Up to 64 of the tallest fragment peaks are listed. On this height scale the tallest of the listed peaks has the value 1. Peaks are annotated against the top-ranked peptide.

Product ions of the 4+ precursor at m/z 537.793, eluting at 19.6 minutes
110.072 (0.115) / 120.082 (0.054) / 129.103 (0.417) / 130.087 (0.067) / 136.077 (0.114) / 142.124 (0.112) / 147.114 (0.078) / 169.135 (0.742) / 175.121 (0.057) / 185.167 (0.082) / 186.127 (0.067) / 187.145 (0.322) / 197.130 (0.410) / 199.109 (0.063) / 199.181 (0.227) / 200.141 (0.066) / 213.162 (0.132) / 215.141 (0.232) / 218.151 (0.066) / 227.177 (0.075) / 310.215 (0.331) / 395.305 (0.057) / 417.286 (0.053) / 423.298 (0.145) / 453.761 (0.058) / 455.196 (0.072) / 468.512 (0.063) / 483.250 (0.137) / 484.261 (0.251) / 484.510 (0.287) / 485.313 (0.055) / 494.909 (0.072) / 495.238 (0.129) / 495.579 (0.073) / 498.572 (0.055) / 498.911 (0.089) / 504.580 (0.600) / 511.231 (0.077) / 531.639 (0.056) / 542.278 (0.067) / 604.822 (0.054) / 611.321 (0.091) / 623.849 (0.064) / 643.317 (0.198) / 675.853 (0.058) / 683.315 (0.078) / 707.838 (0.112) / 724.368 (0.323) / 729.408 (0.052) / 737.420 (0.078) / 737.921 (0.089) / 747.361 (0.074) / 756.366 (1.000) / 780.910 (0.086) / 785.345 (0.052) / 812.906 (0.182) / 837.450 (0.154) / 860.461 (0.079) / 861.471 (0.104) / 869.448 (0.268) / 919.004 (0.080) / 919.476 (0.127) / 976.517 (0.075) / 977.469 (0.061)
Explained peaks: [(756.366, "y13++"), (504.580, "y13+++"), (129.103, "y1-H2O+"), (197.130, "b2-H2O+"), (310.215, "internal PVL"), (724.368, "y13-CH4SO++"), (187.145, "a2+"), (484.510, "y17++++ 13C"), (869.448, "y15++"), (484.261, "y17++++"), (215.141, "b2+"), (643.317, "y11++"), (812.906, "y14++"), (837.450, "y15-CH4SO++"), (423.298, "internal PVLL"), (136.077, "Y immonium"), (707.838, "y12++"), (611.321, "y11-CH4SO++"), (780.910, "y14-CH4SO++"), (147.114, "y1+"), (747.361, "y13-H2O++"), (130.087, "y1-NH3+"), (542.278, "y14+++"), (218.151, "y2+"), (200.141, "y2-H2O+"), (417.286, "y4+")]
Sequences that fit:
#1 LTPVLLPESERADYM(ox)AKAK, secure
Modifications: oxidation on M15
Chemical formula: C95H158N24O30S
Share of listed intensity explained: 61%
Bond coverage: 9 of 18
Protein: Sulfate adenylyltransferase (sat, A0A8S0WL52)
Position in protein: 13-31
Species: Acididesulfobacillus acetoxydans

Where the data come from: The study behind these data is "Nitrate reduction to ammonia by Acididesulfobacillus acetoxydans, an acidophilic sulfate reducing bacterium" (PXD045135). This sample is of Acididesulfobacillus acetoxydans origin. Conditions of this sample: strain: DSM 29876; material: cells; medium: anoxic basal medium with glycerol and yeast extract; time: mid-exponential phase; treatment: sulfate as electron acceptor (20 mM sulfate). The proteins underwent trypsin digestion. Acquisition details: instrument Orbitrap Exploris 480, fragmentation HCD.